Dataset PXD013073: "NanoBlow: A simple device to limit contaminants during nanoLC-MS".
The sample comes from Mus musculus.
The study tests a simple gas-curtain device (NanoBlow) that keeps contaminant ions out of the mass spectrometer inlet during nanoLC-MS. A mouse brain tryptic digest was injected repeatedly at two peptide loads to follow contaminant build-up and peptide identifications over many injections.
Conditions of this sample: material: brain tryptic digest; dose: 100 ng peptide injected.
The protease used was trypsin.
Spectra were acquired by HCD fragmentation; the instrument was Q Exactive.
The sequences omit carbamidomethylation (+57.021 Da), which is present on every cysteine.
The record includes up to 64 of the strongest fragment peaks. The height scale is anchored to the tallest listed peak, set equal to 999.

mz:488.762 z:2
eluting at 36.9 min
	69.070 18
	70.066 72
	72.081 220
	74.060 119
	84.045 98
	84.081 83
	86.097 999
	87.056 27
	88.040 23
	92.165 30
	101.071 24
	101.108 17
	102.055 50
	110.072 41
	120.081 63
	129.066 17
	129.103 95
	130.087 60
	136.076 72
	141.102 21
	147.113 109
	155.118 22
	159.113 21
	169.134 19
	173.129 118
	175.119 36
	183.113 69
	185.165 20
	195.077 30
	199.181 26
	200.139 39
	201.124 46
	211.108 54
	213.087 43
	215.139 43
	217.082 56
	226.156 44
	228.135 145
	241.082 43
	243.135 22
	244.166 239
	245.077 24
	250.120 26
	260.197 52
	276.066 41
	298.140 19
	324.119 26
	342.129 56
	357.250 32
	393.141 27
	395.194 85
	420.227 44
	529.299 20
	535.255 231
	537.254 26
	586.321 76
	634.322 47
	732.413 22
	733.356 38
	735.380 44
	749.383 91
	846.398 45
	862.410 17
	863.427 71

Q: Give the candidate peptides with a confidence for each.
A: INYGGDIPK
Chance of being right: 99%
Competing matches: none in contention

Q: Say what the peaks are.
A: 70.066 is imm. P; 84.081 is imm. K-NH3; 86.097 is imm. L/I; 87.056 is imm. N; 88.040 is imm. D; 101.108 is imm. K; 129.103 is y1-H2O; 130.087 is y1-NH3; 136.076 is imm. Y; 147.113 is y1; 200.139 is a2; 211.108 is b2-NH3; 226.156 is y2-H2O; 228.135 is b2; 244.166 is y2; 357.250 is y3; 393.141 is int(YGGD); 529.299 is y5; 586.321 is y6; 733.356 is b7; 749.383 is y7; 846.398 is y8-NH3; 863.427 is y8